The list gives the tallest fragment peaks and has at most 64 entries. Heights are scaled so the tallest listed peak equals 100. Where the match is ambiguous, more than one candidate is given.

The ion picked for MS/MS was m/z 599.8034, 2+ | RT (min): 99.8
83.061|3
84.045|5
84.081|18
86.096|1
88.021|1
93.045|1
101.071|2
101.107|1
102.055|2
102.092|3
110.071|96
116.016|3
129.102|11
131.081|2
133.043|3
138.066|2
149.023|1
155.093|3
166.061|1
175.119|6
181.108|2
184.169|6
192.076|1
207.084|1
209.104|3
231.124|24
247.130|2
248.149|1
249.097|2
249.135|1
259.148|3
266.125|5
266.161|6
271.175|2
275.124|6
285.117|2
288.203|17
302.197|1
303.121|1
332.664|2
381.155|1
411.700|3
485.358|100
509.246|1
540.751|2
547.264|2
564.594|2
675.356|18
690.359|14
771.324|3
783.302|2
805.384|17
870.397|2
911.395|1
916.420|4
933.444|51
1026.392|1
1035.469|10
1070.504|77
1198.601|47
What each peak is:
175.119: y1+
288.203: y2+
690.359: y5+
805.384: y6+
933.444: y7+
1070.504: y8+
266.161: b2+
509.246: b4+
911.395: b7+
271.175: y2-NH3+
916.420: y7-NH3+
248.149: b2-H2O+
249.135: b2-NH3+
101.107: a1+
1198.601: p+
266.125: int. HQ
84.045: imm. E-H2O
84.081: imm. K-NH3
86.096: imm. L/I
101.071: imm. Q
102.055: imm. E
110.071: imm. H
133.043: imm. C(cam)
Best candidate: KHQDC(+57.02)IELR 0.99
Mods: carbamidomethylation on C5; Elemental formula: C49H83N17O16S; Calculated mass: 1197.5924 Da; Precursor error: -0.2 ppm; Matched intensity: 62%; From protein: Homoserine dehydrogenase (hom, Q9ZL20); Organism: Helicobacter pylori; Precursor neutral mass: 1197.592 Da

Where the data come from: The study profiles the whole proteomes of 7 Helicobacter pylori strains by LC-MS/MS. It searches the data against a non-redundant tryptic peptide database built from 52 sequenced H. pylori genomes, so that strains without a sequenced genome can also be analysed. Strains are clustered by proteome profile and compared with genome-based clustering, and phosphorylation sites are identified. Sample conditions: organism: Helicobacter pylori. enzyme=trypsin.